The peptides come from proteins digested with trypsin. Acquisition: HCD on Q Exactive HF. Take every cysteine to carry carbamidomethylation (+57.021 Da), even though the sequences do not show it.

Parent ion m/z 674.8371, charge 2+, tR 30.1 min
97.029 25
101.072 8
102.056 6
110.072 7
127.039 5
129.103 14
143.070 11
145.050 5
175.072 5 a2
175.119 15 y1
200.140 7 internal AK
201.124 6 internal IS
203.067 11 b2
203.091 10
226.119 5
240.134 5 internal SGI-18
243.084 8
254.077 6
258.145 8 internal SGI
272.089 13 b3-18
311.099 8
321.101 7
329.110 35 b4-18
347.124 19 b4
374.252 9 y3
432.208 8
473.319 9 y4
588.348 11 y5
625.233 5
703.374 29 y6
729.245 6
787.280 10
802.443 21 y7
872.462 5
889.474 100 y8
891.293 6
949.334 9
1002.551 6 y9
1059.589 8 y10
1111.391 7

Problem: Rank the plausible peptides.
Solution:
- DSSGISVDDVAKR | firm, 99%

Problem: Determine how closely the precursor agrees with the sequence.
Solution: Theoretical m/z 674.8388; mass error -2.5 ppm.

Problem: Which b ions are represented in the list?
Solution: b2 and b4.

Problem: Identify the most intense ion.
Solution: The peak at m/z 889.474 is assigned to y8, which represents the last 8 residues (SVDDVAKR), charge 1+.